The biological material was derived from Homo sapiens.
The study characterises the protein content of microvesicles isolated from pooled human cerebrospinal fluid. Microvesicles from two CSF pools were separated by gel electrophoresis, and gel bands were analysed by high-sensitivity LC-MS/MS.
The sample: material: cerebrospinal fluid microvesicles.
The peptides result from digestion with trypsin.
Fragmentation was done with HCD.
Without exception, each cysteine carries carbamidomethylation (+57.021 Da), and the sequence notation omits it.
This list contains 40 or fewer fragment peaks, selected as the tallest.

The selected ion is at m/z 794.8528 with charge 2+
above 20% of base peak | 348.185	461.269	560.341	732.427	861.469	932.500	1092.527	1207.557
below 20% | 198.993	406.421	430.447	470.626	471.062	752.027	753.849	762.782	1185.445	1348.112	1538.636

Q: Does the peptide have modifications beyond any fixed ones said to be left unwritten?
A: Yes, it has oxidation on M3.

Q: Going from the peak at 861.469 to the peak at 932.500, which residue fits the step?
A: The gap is 71.031, which matches alanine (A), residue mass 71.037.

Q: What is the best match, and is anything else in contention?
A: FSM[+15.9949]DCAETAVLSNK
Certainty: 99%

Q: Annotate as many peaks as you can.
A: y3 at 348.185, y4 at 461.269, y5 at 560.341, y7 at 732.427, y8 at 861.469, y9 at 932.500, y10 at 1092.527, y11 at 1207.557

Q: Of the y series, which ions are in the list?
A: y3, y4, y5, y7, y8, y9, y10 and y11.